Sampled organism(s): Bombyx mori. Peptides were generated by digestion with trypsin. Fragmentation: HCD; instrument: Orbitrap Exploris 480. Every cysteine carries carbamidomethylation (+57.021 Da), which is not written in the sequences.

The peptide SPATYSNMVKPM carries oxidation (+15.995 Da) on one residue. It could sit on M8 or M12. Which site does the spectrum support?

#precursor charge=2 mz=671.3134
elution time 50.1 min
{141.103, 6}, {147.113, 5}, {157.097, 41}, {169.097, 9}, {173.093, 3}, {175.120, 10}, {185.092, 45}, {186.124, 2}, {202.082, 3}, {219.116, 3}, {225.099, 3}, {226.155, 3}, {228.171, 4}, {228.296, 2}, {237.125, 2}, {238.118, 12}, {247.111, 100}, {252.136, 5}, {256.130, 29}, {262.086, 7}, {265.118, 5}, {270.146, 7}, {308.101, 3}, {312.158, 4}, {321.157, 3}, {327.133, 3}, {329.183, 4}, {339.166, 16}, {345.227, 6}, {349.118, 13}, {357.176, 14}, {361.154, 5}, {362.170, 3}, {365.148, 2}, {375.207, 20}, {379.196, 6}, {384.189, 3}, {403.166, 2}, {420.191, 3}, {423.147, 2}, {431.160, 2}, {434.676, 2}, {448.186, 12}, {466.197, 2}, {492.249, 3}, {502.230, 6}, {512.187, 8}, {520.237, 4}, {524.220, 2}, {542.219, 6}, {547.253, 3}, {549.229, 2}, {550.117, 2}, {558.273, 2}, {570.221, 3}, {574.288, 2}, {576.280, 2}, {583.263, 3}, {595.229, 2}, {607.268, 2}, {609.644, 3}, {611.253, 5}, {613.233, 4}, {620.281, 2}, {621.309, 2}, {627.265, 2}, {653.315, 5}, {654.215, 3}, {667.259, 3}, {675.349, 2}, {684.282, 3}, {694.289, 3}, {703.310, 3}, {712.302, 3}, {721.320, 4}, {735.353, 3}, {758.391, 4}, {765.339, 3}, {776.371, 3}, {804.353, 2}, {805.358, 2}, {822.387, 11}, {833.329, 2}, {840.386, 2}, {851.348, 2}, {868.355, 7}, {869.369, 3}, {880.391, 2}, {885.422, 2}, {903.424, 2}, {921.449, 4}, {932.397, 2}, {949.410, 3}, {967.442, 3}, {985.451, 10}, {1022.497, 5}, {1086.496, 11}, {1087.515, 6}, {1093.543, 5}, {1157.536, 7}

y2 at 247.111, y3 at 375.207 and b8 at 868.355 will fit M8 but will not fit M12. The modification is assigned to M8: SPATYSNM[+15.9949]VKPM.

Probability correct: 99%
Fragment annotation:
141.103 internal-PA-CO
157.097 a2
169.097 internal-PA
173.093 internal-AT
185.092 b2
202.082 internal-SN
226.155 internal-KP
228.171 internal-VK
237.125 internal-TY-CO
238.118 b3-H2O
247.111 y2
252.136 internal-PAT-H2O
256.130 b3
262.086 internal-NM[+15.9949]
265.118 internal-TY
270.146 internal-PAT
329.183 a4
339.166 b4-H2O
349.118 internal-SNM[+15.9949]
357.176 b4
361.154 internal-NM[+15.9949]V
365.148 internal-YSN
375.207 y3
448.186 internal-SNM[+15.9949]V
466.197 internal-TYSN
492.249 a5
502.230 b5-H2O
520.237 b5
607.268 b6
621.309 y5
703.310 b7-H2O
721.320 b7
735.353 y6
758.391 y7-CH4SO
804.353 b8-CH4SO
805.358 y7-NH3
822.387 y7
868.355 b8
903.424 b9-CH4SO
921.449 y8-CH4SO
949.410 b9-H2O
967.442 y8-H2O
985.451 y8
1022.497 y9-CH4SO
1086.496 y9
1093.543 y10-CH4SO
1157.536 y10